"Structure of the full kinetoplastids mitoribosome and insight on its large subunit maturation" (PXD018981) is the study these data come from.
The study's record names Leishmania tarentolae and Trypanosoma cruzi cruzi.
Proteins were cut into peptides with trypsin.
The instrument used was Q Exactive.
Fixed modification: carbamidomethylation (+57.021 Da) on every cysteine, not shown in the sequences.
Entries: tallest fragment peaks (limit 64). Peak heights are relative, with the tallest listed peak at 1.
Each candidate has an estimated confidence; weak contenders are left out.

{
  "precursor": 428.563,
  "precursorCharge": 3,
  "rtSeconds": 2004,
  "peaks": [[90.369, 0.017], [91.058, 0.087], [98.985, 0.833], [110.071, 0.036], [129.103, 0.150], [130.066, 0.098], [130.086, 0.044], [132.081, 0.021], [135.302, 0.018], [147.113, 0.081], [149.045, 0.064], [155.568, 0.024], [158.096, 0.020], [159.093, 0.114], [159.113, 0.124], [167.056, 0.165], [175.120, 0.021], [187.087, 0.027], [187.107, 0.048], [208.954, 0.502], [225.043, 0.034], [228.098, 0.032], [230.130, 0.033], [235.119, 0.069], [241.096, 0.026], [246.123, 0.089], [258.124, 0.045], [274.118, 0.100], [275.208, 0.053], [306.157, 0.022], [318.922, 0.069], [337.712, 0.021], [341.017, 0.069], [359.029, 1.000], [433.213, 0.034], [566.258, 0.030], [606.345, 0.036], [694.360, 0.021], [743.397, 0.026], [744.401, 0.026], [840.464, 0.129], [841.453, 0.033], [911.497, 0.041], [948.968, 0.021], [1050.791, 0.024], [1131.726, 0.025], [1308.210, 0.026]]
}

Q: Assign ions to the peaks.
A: y1 +K (147.113), y2 +K (275.208), y5 +TTE (606.345), y6 +H (743.397), y7 +P (840.464), y8 +A (911.497), b2 +VS (187.107), y1-H2O (129.103), y1-NH3 (130.086), a2 (159.113), immonium H (110.071), immonium W (159.093)

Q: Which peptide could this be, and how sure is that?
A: VSWAPHTTEKK 0.99

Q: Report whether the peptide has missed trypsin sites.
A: The count is 1, after K10.